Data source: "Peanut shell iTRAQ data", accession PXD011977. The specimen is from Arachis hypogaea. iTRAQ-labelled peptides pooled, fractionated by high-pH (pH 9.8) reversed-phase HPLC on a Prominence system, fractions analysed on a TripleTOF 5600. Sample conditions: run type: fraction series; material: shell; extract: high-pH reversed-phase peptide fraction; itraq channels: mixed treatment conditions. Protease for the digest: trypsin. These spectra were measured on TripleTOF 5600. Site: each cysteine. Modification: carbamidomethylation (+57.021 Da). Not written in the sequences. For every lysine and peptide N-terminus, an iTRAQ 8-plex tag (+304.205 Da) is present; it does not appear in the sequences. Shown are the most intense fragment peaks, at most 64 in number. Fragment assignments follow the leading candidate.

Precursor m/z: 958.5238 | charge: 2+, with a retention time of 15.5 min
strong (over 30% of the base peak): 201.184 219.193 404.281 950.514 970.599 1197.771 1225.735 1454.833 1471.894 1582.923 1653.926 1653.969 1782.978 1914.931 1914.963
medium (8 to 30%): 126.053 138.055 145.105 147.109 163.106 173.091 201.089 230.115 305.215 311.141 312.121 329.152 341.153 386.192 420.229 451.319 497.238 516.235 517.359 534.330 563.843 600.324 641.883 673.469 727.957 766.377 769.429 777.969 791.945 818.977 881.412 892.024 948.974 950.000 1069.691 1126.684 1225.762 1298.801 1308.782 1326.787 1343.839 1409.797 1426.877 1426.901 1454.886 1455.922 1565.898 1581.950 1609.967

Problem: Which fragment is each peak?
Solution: 305.215: cleaved tag; 404.281: b1; 517.359: b2; 563.843: b8^2+; 673.469: b3; 818.977: b13-NH3^2+; 950.000: parent-NH3^2+; 970.599: b6; 1126.684: b8; 1225.762: b9; 1298.801: a10; 1308.782: b10-H2O; 1326.787: b10; 1426.877: a11; 1454.886: b11; 1565.898: b12-NH3; 1582.923: b12; 1653.969: b13; 1782.978: b14

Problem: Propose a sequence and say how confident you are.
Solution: VLRPAEVGVTQQAED, very high, 99%